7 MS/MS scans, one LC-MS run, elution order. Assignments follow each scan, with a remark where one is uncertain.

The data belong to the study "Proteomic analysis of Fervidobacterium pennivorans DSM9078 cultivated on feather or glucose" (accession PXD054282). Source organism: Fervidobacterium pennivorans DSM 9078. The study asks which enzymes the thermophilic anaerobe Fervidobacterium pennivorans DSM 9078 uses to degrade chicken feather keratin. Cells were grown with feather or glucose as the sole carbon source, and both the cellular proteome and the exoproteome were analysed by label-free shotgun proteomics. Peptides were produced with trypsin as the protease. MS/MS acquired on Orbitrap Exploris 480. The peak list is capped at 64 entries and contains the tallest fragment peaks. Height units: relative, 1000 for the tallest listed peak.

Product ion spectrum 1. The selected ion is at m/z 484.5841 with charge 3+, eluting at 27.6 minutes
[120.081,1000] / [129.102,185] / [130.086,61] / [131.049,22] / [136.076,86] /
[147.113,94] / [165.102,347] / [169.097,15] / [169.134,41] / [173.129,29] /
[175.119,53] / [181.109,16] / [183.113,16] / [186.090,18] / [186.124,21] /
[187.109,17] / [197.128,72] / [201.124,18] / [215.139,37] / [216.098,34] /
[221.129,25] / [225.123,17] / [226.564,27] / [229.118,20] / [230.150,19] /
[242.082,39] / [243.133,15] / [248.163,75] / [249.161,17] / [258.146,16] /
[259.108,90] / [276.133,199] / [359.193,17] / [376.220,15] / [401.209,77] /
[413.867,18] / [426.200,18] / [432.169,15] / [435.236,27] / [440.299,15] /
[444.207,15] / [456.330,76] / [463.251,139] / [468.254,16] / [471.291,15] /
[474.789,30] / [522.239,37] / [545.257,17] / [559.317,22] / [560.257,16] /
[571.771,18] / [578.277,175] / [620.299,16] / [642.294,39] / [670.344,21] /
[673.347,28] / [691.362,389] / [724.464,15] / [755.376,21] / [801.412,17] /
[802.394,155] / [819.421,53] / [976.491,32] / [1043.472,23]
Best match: INTFGTAKVDEEK
Probability correct: 35%
Other possibilities: anything else (confidence 65%)
Explained peaks: immonium F = 120.08 | y1-18 = 129.10 | y1-17 = 130.09 | y1 = 147.11 | y2-18 = 258.15 | y7-17(2+) = 401.21 | y7-17 = 801.41 | y9 = 976.49

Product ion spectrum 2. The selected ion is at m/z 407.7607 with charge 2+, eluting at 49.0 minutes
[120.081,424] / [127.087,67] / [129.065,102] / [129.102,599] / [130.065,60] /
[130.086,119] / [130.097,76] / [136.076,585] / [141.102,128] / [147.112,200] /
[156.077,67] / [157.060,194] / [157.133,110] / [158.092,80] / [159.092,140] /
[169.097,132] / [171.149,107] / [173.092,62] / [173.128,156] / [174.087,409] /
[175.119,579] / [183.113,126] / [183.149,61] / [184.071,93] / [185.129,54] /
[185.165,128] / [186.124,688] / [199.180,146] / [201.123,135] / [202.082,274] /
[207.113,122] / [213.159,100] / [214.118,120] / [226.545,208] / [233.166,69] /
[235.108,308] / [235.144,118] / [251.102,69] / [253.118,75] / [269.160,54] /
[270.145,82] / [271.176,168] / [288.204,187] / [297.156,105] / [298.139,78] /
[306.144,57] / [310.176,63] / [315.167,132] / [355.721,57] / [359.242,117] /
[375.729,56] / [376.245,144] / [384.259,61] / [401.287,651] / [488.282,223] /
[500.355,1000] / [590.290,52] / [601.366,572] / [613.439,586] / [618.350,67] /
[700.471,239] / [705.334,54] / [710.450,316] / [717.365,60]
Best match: NSLVLIR
Probability correct: 99%
Other possibilities: none in contention
Elemental formula: C36H67N11O10; Mass error: -0.5 ppm; Explained intensity: 37%; Cleavages seen: 6 of 6; Residues the ladder does not order: none
Explained peaks: y1-17 = 158.09 | a2 = 174.09 | y1 = 175.12 | b2-18 = 184.07 | b2 = 202.08 | y2-17 = 271.18 | y2 = 288.20 | b3-18 = 297.16 | b3-17 = 298.14 | b3 = 315.17 | y3-17 = 384.26 | y3 = 401.29 | y4 = 500.36 | y5 = 613.44 | y6 = 700.47

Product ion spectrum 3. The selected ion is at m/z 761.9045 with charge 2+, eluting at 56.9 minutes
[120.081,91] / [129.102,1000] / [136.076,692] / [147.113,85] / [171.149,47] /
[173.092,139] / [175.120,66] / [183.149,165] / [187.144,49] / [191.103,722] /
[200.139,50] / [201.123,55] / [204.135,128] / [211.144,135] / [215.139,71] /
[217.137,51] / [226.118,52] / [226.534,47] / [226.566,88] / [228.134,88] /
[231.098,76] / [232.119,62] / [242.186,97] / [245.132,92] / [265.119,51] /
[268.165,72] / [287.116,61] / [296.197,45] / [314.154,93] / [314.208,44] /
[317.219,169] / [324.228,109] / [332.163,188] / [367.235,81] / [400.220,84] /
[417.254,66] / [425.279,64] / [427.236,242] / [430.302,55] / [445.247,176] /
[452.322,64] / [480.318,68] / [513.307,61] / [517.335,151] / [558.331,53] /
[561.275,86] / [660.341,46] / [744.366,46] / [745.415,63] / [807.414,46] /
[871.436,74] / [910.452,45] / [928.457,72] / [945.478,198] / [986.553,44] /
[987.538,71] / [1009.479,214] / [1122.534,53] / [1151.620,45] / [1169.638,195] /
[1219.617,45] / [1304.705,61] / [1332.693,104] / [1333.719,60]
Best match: IKPILTTTEDGYTA
Probability correct: 65%
Other possibilities: anything else (confidence 35%)
Explained peaks: immonium Y = 136.08 | y2-18 = 173.09 | y2 = 191.10 | b2 = 242.19 | internal PIL = 324.23 | b4 = 452.32 | b11-18 = 1151.62 | b11 = 1169.64 | a12 = 1304.71 | b12 = 1332.69

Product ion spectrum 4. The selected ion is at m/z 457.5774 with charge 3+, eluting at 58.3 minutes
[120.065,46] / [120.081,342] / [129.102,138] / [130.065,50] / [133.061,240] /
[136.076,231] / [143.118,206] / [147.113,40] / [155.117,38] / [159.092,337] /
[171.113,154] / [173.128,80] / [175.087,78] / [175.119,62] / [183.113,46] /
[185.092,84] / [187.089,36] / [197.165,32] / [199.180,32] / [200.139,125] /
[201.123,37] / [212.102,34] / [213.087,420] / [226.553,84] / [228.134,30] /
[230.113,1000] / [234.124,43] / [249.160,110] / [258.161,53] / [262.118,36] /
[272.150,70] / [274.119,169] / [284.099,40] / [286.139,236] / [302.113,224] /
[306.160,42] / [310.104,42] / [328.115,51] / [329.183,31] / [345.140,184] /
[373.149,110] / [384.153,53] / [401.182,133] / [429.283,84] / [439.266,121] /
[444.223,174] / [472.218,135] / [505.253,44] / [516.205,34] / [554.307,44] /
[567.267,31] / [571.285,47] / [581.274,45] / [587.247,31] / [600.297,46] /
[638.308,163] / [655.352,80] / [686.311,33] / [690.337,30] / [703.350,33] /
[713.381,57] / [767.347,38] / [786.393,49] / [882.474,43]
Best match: NLNFNITHLER
Probability correct: 65%
Other possibilities: anything else (confidence 35%)
Explained peaks: immonium F = 120.08 | y1 = 175.12 | a2 = 200.14 | b2 = 228.13 | b4-17 = 472.22 | y4 = 554.31 | y5 = 655.35 | y7 = 882.47

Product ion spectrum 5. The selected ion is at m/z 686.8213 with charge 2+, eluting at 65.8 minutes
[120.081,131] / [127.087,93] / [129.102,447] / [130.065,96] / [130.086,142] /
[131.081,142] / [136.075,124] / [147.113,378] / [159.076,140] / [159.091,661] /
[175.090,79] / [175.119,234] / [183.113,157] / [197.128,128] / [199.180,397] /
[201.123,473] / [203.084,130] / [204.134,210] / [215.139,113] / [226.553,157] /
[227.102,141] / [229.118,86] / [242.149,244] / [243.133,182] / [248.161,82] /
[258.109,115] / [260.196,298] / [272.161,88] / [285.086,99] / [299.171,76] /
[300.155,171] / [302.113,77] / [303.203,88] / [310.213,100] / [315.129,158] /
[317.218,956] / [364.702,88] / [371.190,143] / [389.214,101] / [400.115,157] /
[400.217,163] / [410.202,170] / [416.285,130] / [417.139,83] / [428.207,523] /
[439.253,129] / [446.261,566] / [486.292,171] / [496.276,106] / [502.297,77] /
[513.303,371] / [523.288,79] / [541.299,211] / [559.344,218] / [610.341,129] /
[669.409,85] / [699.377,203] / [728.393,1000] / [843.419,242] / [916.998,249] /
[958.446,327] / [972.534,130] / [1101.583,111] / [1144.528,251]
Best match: EVWDDPEIVDR
Probability correct: 99%
Other possibilities: none in contention
Elemental formula: C60H89N15O22; Mass error: -1.9 ppm; Explained intensity: 28%; Cleavages seen: 7 of 10; Residues the ladder does not order: E1-V2, P6-E7, V9-D10
Explained peaks: immonium W = 159.09 | y1 = 175.12 | a2 = 201.12 | b2 = 229.12 | y6(2+) = 364.70 | y3 = 389.21 | internal WDD = 417.14 | internal PEIV = 439.25 | y4 = 502.30 | y6 = 728.39 | y7 = 843.42 | y8 = 958.45 | y9 = 1144.53

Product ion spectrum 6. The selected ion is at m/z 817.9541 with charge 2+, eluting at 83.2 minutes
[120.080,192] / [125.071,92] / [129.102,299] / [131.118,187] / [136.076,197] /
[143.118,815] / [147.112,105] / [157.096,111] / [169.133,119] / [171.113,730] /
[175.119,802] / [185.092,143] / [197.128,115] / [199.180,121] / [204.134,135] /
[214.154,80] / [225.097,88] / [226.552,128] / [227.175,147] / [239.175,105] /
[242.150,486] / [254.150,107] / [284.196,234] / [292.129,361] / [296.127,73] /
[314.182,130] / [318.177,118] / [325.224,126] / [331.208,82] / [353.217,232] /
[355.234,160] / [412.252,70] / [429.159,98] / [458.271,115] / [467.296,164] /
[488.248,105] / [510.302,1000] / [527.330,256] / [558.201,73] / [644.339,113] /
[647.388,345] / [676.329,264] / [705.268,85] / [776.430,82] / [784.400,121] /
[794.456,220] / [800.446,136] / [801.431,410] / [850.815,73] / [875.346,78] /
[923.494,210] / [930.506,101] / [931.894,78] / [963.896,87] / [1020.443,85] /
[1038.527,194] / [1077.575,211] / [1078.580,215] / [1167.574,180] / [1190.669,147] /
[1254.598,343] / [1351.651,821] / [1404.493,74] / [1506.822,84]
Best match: KSEVIFEMLVPSVR at M+1
Probability correct: 70%
Other possibilities: anything else (confidence 30%)
Explained peaks: immonium F = 120.08 | y1 = 175.12 | y4 = 458.27 | y8 = 930.51 | b9 = 1077.58 | b9 M+1 = 1078.58 | y10 = 1190.67

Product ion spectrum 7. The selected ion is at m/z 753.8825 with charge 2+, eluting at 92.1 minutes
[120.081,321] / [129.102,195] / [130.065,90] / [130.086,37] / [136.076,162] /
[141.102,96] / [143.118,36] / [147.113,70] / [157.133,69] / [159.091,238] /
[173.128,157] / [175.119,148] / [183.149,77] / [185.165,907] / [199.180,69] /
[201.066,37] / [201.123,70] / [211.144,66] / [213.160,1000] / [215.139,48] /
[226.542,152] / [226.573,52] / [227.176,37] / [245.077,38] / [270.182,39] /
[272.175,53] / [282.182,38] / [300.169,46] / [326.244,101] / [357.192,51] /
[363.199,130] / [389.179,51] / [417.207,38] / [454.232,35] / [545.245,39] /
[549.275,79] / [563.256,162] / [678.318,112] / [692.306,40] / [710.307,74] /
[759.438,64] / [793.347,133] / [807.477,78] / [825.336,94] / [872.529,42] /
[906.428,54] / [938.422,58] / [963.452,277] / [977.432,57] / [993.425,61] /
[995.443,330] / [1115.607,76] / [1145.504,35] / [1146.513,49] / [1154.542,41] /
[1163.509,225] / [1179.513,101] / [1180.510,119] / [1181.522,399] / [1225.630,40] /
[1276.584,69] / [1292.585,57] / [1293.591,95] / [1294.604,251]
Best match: VIIW[+31.9898]GIDEWSTR
Probability correct: 55%
Other possibilities: VIIWGIDEW[+31.9898]STR (confidence 10%); anything else (confidence 35%)
Same sequence; the site is what is uncertain.
Explained peaks (top candidate): immonium W = 159.09 | y1 = 175.12 | a2 = 185.17 | internal II-28 = 199.18 | b2 = 213.16 | internal II = 227.18 | internal DE = 245.08 | b3 = 326.24 | y3 = 363.20 | internal IW[+31.9898]G = 389.18 | y4 = 549.28 | y5 = 678.32 | y6 = 793.35 | y7 = 906.43 | y8 = 963.45 | y9-18 = 1163.51 | y9 = 1181.52 | y10-18 = 1276.58 | y10 = 1294.60